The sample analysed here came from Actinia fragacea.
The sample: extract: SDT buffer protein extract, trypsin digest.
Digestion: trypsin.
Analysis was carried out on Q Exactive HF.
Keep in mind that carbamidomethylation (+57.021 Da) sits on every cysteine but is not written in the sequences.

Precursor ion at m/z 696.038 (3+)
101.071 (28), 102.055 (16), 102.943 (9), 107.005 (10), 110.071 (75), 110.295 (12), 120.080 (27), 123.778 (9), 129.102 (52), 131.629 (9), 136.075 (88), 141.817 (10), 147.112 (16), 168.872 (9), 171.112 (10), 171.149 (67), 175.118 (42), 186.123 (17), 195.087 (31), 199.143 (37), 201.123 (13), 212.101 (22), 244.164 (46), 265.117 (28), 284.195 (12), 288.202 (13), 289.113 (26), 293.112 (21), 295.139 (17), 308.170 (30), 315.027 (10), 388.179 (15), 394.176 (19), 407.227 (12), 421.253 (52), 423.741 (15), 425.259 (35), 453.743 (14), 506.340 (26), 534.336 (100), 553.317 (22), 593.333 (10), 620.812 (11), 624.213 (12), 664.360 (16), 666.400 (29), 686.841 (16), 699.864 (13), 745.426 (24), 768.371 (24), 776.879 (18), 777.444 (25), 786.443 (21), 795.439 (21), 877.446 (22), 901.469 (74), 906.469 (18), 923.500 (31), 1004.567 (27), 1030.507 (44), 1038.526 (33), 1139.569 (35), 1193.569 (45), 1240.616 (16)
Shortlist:
* HGLLLPNTTTDQELQHIR - very strong
Matched intensity: 49% | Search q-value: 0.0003 | Observed mass: 2085.092 Da | Stretches of unproven order: H1-G2, P6-N7
What each peak is:
101.071 28 imm Q
102.055 16 imm E
102.943 9 none
107.005 10 none
110.071 75 imm H
110.295 12 none
120.080 27 none
123.778 9 none
129.102 52 none
131.629 9 none
136.075 88 none
141.817 10 none
147.112 16 none
168.872 9 none
171.112 10 internal GL
171.149 67 none
175.118 42 y(1)
186.123 17 none
195.087 31 b(2)
199.143 37 none
201.123 13 none
212.101 22 internal PN
244.164 46 none
265.117 28 none
284.195 12 internal GLL
288.202 13 y(2)
289.113 26 none
293.112 21 none
295.139 17 none
308.170 30 b(3)
315.027 10 none
388.179 15 none
394.176 19 none
407.227 12 none
421.253 52 b(4)
423.741 15 b(8)^2
425.259 35 y(3)
453.743 14 y(7)-NH3^2
506.340 26 a(5)
534.336 100 b(5)
553.317 22 y(4)
593.333 10 none
620.812 11 y(10)^2
624.213 12 none
664.360 16 none
666.400 29 y(5)
686.841 16 none
699.864 13 none
745.426 24 b(7)
768.371 24 y(13)-NH3^2
776.879 18 y(13)^2
777.444 25 y(6)-H2O
786.443 21 none
795.439 21 y(6)
877.446 22 none
901.469 74 none
906.469 18 y(7)-NH3
923.500 31 y(7)
1004.567 27 none
1030.507 44 none
1038.526 33 y(8)
1139.569 35 y(9)
1193.569 45 none
1240.616 16 y(10)